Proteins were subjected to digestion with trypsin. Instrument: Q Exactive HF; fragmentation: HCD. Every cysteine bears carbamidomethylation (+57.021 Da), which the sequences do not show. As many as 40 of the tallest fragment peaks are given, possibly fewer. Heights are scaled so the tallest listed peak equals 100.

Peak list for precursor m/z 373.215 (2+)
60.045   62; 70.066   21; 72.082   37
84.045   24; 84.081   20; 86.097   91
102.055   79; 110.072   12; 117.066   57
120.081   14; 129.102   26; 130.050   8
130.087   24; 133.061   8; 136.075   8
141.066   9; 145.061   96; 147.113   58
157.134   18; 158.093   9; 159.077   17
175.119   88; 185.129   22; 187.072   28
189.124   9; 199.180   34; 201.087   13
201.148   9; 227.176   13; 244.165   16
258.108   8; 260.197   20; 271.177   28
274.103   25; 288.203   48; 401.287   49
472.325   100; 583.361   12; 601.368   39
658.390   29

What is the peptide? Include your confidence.
SGEAIIR
Assignment confidence: secure

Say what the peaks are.
472.325 -> y4, 145.061 -> b2, 86.097 -> immonium L/I, 175.119 -> y1, 102.055 -> immonium E, 60.045 -> a1, 117.066 -> a2, 401.287 -> y3, 288.203 -> y2, 601.368 -> y5, 199.180 -> internal-II-CO, 658.390 -> y6, 271.177 -> y2-NH3, 187.072 -> internal-GE, 274.103 -> b3, 84.045 -> immonium E-H2O, 185.129 -> internal-AI, 157.134 -> internal-AI-CO, 159.077 -> internal-GE-CO, 201.087 -> internal-EA, 227.176 -> internal-II, 583.361 -> y5-H2O, 158.093 -> y1-NH3, 258.108 -> internal-GEA

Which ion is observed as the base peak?
The ion y4 gives the peak at m/z 472.325; it corresponds to the last 4 residues (AIIR), charge 1+.

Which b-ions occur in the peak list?
b2 and b3.

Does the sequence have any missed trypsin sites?
The peptide contains none.

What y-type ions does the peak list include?
y1, y2, y3, y4, y5 and y6.